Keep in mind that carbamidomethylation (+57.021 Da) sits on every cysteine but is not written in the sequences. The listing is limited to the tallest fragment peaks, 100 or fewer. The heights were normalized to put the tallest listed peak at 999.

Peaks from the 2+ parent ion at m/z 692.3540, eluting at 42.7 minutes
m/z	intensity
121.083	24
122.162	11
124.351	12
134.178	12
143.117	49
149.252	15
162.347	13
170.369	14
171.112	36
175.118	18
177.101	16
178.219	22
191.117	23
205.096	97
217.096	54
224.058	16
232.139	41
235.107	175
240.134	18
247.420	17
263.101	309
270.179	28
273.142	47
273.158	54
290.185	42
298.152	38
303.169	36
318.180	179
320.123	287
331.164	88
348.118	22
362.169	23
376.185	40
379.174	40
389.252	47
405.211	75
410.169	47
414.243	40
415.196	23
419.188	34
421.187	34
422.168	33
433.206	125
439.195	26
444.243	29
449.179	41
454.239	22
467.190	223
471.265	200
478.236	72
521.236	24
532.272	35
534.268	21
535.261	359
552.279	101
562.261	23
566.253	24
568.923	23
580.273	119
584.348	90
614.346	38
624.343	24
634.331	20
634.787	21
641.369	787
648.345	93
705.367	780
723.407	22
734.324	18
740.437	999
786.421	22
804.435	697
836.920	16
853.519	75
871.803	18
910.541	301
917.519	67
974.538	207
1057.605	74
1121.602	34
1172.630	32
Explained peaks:
int(GI-CO) 143.117
int(GI) 171.112
y(1) 175.118
int(FG-CO) 177.101
int(FG) 205.096
y(2) 232.139
a(2) 235.107
b(2) 263.101
int(GIV) 270.179
int(FGI) 318.180
int(DFG) 320.123
y(3) 379.174
b(3) 410.169
y(4)-CH4SO 414.243
int(DFGI) 433.206
a(4) 439.195
b(4)-H2O 449.179
b(4) 467.190
y(5)-CH4SO 471.265
y(4) 478.236
y(5) 535.261
a(5) 552.279
b(5)-H2O 562.261
b(5) 580.273
y(6)-CH4SO 584.348
y(7)-CH4SO 641.369
y(6) 648.345
y(7) 705.367
y(8)-CH4SO 740.437
y(8) 804.435
y(9)-CH4SO 853.519
y(10)-CH4SO 910.541
y(9) 917.519
y(10) 974.538
y(11)-CH4SO 1057.605
y(11) 1121.602
y(12)-CH4SO 1172.630
Top candidate: FDFGIVGLGVM[+15.9949]GR 0.99
Modified residues: oxidation on M11
Chemical formula: C63H98N16O17S
Intensity explained: 84%
From protein: 6-phosphogluconate dehydrogenase, decarboxylating (Fjoh_4799, A5FAH3)
Residues: 4-16
Neutral mass: 1382.693 Da
Order not shown by the fragments: F1-D2

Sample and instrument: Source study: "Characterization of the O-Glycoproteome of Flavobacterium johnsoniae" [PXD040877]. The sample derives from Flavobacterium johnsoniae UW101. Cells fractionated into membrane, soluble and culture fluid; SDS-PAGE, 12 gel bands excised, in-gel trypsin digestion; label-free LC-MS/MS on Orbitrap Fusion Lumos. The sample: strain: UW101; material: soluble fraction; extract: SDS-PAGE gel bands, trypsin digest. Protein cleavage by trypsin. Mass spectrometer used: Orbitrap Fusion Lumos.